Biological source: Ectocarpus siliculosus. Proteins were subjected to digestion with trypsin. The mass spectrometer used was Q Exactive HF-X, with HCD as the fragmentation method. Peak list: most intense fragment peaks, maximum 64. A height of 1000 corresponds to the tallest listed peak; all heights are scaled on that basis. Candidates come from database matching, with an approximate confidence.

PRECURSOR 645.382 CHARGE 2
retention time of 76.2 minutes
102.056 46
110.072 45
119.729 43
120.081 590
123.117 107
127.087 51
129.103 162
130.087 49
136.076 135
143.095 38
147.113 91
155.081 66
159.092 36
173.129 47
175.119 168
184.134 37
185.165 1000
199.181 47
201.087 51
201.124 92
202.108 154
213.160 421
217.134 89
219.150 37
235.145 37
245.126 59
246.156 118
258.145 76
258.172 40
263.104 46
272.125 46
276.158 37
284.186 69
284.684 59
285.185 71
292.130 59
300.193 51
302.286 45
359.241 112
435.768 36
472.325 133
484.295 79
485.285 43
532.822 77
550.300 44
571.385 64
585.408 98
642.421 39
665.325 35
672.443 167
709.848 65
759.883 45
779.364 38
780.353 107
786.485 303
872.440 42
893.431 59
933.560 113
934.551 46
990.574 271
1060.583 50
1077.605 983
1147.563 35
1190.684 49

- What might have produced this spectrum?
  - VLSGFNSLLLAR | near certain, 99%

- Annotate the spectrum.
  imm. F: 120.081
internal LS-CO: 173.129
y1: 175.119
a2: 185.165
internal LS: 201.124
b2: 213.160
y2: 246.156
internal LSG: 258.145
internal SGF: 292.130
b3: 300.193
y3: 359.241
y4: 472.325
y5: 585.408
y6: 672.443
y7: 786.485
y8: 933.560
y9: 990.574
y10-NH3: 1060.583
y10: 1077.605
y11: 1190.684